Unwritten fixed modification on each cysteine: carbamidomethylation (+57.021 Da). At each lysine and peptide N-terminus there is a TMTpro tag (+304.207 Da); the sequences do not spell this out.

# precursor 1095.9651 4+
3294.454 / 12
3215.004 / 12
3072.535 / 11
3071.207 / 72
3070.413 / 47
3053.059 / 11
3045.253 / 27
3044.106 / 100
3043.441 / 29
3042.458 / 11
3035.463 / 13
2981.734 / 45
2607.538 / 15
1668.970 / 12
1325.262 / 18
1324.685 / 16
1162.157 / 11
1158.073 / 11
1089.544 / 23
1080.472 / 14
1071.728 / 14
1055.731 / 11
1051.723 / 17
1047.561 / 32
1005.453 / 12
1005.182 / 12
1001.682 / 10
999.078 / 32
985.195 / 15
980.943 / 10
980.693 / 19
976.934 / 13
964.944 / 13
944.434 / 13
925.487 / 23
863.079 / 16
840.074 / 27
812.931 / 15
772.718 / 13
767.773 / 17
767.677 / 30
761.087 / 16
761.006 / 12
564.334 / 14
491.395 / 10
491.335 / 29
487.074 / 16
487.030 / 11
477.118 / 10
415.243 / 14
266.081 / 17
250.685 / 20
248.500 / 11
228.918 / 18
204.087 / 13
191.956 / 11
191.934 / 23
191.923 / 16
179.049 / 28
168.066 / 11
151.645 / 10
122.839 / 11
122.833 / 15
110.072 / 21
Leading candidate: TASLTSASSVDGSRPQPCAHSDSS(+79.97)EGM(+15.99)GQVNHTM(+15.99)EVSC, probability 0.20; else TASLTSASSVDGSRPQPCAHSDS(+79.97)SEGM(+15.99)GQVNHTM(+15.99)EVSC, probability 0.20; else TASLTSASSVDGSRPQPCAHS(+79.97)DSSEGM(+15.99)GQVNHTM(+15.99)EVSC, probability 0.10; else TASLTSASSVDGSRPQPCAHSDSSEGM(+15.99)GQVNHT(+79.97)M(+15.99)EVSC, probability 0.10
Fragment annotation for the first candidate: 179.049 = y1, 266.081 = y2, 564.334 = b3, 1324.685 = b11, 812.931 = b14 2+, 925.487 = b16 2+, 1089.544 = b19 2+, 1158.073 = b20 2+, 110.072 = immonium H

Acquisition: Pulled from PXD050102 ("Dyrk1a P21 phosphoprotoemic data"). Sample: Mus musculus. Sample details: material: whole brain; time: postnatal day 21; extract: phosphopeptide immunoaffinity enrichment. Enzyme used for proteolysis: trypsin. Acquired on Orbitrap Fusion with HCD.